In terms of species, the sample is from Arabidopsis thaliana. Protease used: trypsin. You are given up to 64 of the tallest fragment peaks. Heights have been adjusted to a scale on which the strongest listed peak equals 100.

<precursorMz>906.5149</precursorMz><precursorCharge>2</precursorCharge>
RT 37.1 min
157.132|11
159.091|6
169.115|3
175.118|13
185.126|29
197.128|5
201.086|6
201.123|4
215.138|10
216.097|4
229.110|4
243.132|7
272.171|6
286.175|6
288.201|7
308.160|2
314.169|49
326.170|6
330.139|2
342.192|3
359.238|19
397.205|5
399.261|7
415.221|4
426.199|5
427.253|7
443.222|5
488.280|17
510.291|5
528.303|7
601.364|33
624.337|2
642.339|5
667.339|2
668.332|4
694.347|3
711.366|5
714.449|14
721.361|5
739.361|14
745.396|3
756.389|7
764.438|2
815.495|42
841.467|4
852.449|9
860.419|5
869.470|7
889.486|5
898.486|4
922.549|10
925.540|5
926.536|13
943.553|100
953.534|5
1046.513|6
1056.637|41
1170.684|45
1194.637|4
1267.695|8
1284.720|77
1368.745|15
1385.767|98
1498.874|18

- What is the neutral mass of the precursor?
  1811.015 Da [(m/z − 1.00728) × 2].

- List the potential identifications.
  LAELTNNIQTILEALR
How sure: 99%

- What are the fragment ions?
  943.55 (y8); 1385.77 (y12); 1284.72 (y11); 314.17 (b3); 1170.68 (y10); 815.50 (y7); 1056.64 (y9); 601.36 (y5); 185.13 (b2); 359.24 (y3); 488.28 (y4); 1368.75 (y12-NH3); 739.36 (b7-NH3); 714.45 (y6); 175.12 (y1); 157.13 (a2); 215.14 (internal LT); 852.45 (b8-NH3); 1267.70 (y11-NH3); 756.39 (b7); 427.25 (b4); 869.47 (b8); 288.20 (y2); 528.30 (b5); 243.13 (internal EL); 399.26 (a4); 286.18 (a3); 201.09 (internal AE); 925.54 (y8-H2O); 510.29 (b5-H2O); 642.34 (b6); 197.13 (internal LT-H2O); 443.22 (internal LTNN); 1194.64 (b11-NH3); 216.10 (internal TN); 330.14 (internal TNN); 624.34 (b6-H2O)

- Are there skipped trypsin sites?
  No, none.

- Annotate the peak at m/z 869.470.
  Peak at m/z 869.470, assigned b8: the first 8 residues (LAELTNNI), charge 1+.

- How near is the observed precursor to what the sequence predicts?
  The expected m/z is 906.5149, making the error 0.0 ppm.

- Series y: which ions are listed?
  y1, y2, y3, y4, y5, y6, y7, y8, y9, y10, y11 and y12.